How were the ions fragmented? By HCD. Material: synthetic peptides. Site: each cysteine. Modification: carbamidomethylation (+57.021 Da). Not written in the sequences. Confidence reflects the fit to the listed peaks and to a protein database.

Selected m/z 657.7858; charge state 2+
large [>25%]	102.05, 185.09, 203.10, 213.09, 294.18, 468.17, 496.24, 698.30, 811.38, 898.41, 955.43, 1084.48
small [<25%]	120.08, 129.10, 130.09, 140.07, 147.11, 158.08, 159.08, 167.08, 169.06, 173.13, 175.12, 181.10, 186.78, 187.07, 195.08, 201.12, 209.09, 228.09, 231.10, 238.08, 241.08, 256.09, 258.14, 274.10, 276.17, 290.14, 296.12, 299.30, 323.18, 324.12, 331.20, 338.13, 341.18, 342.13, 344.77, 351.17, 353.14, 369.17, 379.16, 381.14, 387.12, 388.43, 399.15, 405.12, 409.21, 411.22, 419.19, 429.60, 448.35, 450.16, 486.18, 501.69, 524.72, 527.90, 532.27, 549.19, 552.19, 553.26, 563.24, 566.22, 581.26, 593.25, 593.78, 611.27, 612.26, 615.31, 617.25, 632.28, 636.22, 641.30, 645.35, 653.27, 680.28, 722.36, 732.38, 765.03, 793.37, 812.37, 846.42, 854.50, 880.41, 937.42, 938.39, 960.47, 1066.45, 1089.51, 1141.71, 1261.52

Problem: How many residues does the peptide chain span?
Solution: Length: 12 residues.

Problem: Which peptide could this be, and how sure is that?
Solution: {"ETEGSLSDSDFK": "high, 99%"}

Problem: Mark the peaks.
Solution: 698.30 is y_6, 955.43 is y_9, 294.18 is y_2, 811.38 is y_7, 1084.48 is y_10, 213.09 is b_2-18, 102.05 is a_1, 496.24 is y_4, 898.41 is y_8, 203.10 is a_2, 611.27 is y_5, 187.07 is int(EG), 231.10 is b_2, 342.13 is b_3-18, 147.11 is y_1, 405.12 is int(SDSD), 256.09 is int(EGS-18), 129.10 is y_1-18, 486.18 is b_5-18, 937.42 is y_9-18, 409.21 is y_3, 399.15 is b_4-18, 130.09 is y_1-17, 120.08 is immonium F, 173.13 is int(SL-28), 680.28 is y_6-18, 793.37 is y_7-18, 276.17 is y_2-18, 274.10 is int(EGS), 201.12 is int(SL), 169.06 is int(EG-18), 159.08 is int(EG-28), 593.25 is y_5-18, 258.14 is int(GSL)

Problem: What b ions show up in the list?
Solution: b2.

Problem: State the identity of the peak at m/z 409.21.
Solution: The signal at m/z 409.21 corresponds to y_3, namely the last 3 residues (DFK), charge 1+.